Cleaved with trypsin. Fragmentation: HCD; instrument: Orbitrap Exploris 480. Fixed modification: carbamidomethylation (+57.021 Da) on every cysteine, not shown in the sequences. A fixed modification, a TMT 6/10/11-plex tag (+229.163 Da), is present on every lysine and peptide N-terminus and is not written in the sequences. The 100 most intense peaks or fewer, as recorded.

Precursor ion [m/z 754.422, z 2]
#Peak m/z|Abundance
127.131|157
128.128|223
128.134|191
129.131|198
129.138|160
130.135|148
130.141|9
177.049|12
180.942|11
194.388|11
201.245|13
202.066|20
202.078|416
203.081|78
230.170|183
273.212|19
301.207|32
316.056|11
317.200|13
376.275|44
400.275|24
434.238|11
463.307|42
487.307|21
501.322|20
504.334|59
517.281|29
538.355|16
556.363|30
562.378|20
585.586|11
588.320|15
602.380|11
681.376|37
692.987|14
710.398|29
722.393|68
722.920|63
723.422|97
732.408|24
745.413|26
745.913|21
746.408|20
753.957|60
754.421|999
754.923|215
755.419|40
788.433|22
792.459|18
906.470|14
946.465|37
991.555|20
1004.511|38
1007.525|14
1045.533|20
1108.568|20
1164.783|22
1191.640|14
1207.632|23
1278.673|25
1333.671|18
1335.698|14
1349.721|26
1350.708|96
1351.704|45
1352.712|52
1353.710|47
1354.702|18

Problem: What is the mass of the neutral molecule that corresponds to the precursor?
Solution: Mass (neutral) 1506.829 Da, computed as (m/z − 1.00728) × 2.

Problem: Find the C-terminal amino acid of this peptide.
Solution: Lysine, K.

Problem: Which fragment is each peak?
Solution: tag reporter at 127.13, tag reporter at 128.13, tag reporter at 128.13, tag reporter at 129.13, tag reporter at 129.14, tag reporter at 130.14, tag reporter at 130.14, cleaved tag at 230.17, b1 at 317.20, y1 at 376.28, y2 at 463.31, b3 at 517.28, y3 at 562.38, b4 at 588.32, p-H2O++ at 745.41, p-H2O++ isotope at 745.91, p++ at 754.42, p++ isotope at 754.92, p++ 2nd isotope at 755.42, y5 at 792.46, b7 at 946.47, y7 at 991.56, b8 at 1045.53, y9 at 1191.64

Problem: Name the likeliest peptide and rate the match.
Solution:
1) SAEAQTEVSK (0.99)

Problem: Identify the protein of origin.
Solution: TolC family protein (EG352_15150, A0A5R9PW87, Chryseobacterium indologenes), residues 261 to 270; it is shared, with other genes numbering 1.

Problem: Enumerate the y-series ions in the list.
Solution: y1, y2, y3, y5, y7 and y9.

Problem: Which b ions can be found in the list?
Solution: b1, b3, b4, b7 and b8.

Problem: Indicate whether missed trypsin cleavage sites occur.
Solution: None.